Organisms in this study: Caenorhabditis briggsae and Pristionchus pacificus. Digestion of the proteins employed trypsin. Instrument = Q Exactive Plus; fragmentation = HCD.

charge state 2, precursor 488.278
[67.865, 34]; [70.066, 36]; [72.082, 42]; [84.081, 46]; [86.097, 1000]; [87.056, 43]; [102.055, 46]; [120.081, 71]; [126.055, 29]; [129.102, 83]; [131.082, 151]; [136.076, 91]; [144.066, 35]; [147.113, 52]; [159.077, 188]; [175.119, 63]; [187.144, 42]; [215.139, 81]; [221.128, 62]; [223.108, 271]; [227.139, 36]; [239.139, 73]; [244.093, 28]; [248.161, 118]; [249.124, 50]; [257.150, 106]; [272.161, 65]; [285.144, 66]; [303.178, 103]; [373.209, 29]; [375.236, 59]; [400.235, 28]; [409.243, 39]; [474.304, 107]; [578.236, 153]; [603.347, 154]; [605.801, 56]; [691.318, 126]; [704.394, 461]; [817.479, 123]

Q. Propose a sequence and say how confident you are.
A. SAITEVVTR
Reliability: 99%
Could also be: none in contention

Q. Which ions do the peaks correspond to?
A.
* 175.119 = y1
* 375.236 = y3
* 474.304 = y4
* 603.347 = y5
* 704.394 = y6
* 817.479 = y7
* 409.243 = y7++
* 159.077 = b2
* 272.161 = b3
* 373.209 = b4
* 400.235 = y7-H2O++
* 131.082 = a2
* 187.144 = int IT-CO
* 215.139 = int IT
* 72.082 = imm(V)
* 86.097 = imm(L/I)
* 102.055 = imm(E)

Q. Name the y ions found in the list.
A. y1, y3, y4, y5, y6 and y7.

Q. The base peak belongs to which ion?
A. That peak, m/z 86.097, is imm(L/I): the immonium ion of leucine or isoleucine.